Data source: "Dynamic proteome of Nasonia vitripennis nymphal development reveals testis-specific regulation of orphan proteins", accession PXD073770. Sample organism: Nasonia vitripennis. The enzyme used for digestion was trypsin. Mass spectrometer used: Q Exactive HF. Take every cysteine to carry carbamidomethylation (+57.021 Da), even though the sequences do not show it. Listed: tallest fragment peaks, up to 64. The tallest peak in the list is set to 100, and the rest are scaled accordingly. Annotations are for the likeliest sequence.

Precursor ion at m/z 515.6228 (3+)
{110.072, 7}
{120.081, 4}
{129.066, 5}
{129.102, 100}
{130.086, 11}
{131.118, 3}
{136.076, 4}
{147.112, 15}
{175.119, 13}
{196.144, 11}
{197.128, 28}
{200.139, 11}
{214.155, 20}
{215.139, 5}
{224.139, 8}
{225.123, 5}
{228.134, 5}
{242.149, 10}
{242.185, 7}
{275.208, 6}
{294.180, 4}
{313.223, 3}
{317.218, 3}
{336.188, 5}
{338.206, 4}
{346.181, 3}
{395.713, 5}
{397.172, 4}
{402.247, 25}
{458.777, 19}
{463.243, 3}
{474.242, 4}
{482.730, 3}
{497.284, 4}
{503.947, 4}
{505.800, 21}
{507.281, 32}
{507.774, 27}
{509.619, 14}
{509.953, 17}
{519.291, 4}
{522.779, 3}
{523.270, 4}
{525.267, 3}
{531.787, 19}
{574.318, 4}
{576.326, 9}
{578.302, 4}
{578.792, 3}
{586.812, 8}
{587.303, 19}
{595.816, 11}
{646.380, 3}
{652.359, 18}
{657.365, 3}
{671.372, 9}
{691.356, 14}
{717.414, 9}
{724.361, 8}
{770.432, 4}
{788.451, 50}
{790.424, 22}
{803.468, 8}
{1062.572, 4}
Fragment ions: 147.11 [y1+], 294.18 [y2+], 519.29 [y4+], 402.25 [y6++], 1062.57 [y9+], 531.79 [y9++], 595.82 [y10++], 652.36 [y11++], 242.15 [b2+], 129.10 [y1-H2O+], 130.09 [y1-NH3+], 522.78 [y9-H2O++], 523.27 [y9-NH3++], 586.81 [y10-H2O++], 587.30 [y10-NH3++], 224.14 [b2-H2O+], 225.12 [b2-NH3+], 724.36 [b7-H2O+], 214.16 [a2+], 509.62 [precursor-H2O+++], 497.28 [int. DKRP], 120.08 [F immonium], 509.95 [precursor-H2O+++ isotope]
Proposed peptide: QLLQGSDKRPQFK
Certainty: 99%
Mods: none; Molecular formula: C68H113N21O20; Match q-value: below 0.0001; Precursor neutral mass: 1543.847 Da; Residues the ladder does not order: Q1-L2, G5-D7, K8-R9, P10-Q11